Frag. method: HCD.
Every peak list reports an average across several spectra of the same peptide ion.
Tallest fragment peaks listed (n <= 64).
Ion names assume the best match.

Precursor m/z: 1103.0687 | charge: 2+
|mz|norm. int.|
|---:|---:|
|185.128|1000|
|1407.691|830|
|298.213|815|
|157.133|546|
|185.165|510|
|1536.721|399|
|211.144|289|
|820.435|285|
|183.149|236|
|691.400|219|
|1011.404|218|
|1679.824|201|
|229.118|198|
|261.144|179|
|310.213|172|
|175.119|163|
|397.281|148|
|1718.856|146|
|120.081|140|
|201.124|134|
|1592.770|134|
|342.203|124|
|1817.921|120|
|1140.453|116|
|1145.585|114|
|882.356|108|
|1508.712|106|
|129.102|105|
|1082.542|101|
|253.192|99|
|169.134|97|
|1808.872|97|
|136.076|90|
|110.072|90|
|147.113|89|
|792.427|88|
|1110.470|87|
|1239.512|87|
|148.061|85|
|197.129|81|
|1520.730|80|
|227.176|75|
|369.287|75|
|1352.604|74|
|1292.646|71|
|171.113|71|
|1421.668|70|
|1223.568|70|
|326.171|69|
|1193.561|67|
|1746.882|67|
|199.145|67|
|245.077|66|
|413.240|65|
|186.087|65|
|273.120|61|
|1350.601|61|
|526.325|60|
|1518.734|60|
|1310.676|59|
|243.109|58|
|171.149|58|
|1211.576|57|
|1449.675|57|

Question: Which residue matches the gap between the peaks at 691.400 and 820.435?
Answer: The spacing comes out at 129.035. That corresponds to glutamate (E), residue mass 129.043.

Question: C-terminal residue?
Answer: Glutamate, i.e. E.

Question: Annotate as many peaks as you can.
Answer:
691.40  y6
820.44  y7
1082.54  y9
1211.58  y10
1310.68  y11
1407.69  y12
1592.77  y14
1679.82  y15
1808.87  y16
185.13  b2
298.21  b3
397.28  b4
526.33  b5
1193.56  y10-H2O
1292.65  y11-H2O
1518.73  y13-NH3
157.13  a2
369.29  a4
169.13  internal-PV-CO
171.15  internal-VV-CO
183.15  internal-PL-CO
186.09  internal-GQ
197.13  internal-PV
199.15  internal-VV
201.12  internal-VE-CO
211.14  internal-PL
227.18  internal-IL
229.12  internal-VE
245.08  internal-DE
273.12  internal-SGQ
310.21  internal-PLV
326.17  internal-PVE
342.20  internal-LVE
120.08  immonium F

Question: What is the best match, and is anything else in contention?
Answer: AILVESGQPVEFDEPLVVIE, carrying a sodium ion in place of a proton (+21.982 Da) at an undetermined site
Assignment confidence: very high, 99%
Could also be: nothing close

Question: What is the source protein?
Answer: Biotin carboxyl carrier protein of acetyl-CoA carboxylase (accB, P0ABD8), residues 137 to 156.

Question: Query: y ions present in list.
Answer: y6, y7, y9, y10, y11, y12, y14, y15 and y16.